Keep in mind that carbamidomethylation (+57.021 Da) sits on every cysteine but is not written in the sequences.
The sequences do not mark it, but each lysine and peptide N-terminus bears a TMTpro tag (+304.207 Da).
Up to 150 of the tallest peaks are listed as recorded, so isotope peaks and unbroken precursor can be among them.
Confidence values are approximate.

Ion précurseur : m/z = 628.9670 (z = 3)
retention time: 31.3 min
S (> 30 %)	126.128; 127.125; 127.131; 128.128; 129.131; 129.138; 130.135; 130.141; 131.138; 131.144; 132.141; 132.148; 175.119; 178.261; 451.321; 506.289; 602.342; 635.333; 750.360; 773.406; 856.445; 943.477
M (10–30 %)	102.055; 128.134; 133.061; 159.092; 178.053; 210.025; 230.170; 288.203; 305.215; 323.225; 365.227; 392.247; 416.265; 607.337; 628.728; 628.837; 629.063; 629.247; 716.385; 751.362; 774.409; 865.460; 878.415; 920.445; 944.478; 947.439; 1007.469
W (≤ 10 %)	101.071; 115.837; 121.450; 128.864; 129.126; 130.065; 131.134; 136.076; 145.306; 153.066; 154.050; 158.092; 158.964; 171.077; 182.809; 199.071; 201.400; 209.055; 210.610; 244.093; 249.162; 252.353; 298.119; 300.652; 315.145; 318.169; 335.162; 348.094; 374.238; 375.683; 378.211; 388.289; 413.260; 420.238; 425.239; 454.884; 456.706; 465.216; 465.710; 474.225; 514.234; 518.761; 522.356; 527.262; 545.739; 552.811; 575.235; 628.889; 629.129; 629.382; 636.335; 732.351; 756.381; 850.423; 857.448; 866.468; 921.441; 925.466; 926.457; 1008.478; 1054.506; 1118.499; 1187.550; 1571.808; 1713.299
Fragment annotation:
- 101.071: immonium Q
- 102.055: immonium E
- 126.128: reporter ion
- 127.125: reporter ion
- 127.131: reporter ion
- 128.128: reporter ion
- 128.134: reporter ion
- 129.126: reporter ion
- 129.131: reporter ion
- 129.138: reporter ion
- 130.135: reporter ion
- 130.141: reporter ion
- 131.134: reporter ion
- 131.138: reporter ion
- 131.144: reporter ion
- 132.141: reporter ion
- 132.148: reporter ion
- 158.092: y1-NH3
- 159.092: immonium W
- 175.119: y1
- 244.093: internal NE
- 288.203: y2
- 305.215: whole tag
- 315.145: internal WQ
- 392.247: b1
- 416.265: y3
- 506.289: b2
- 602.342: y4
- 607.337: a3
- 635.333: b3
- 636.335: b3 isotope
- 716.385: y5
- 732.351: b4-H2O
- 750.360: b4
- 751.362: b4 isotope
- 756.381: y6-NH3
- 773.406: y6
- 774.409: y6 isotope
- 850.423: a5
- 856.445: y7-CH4SO
- 857.448: y7-CH4SO isotope
- 878.415: b5
- 920.445: y7
- 921.441: y7 isotope
- 943.477: y8-CH4SO
- 944.478: y8-CH4SO isotope
- 947.439: b6-H2O
- 1007.469: y8
- 1008.478: y8 isotope
- 1118.499: y9-NH3
Best hit: SNEDQSM[Oxidation]GNWQIR - confident, 99%
PTMs: oxidation on M7; Calculated monoisotopic mass: 1883.8757 Da; Precursor mass error: +1.9 ppm; Bond coverage: 12 of 12; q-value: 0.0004; Neutral mass: 1883.879 Da

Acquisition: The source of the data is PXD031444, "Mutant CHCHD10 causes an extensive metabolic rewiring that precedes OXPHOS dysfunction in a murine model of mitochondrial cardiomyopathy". The material is from Mus musculus. Recorded for this sample: material: heart. The proteins underwent trypsin digestion. Fragment spectra were generated by HCD and measured on Orbitrap Fusion Lumos.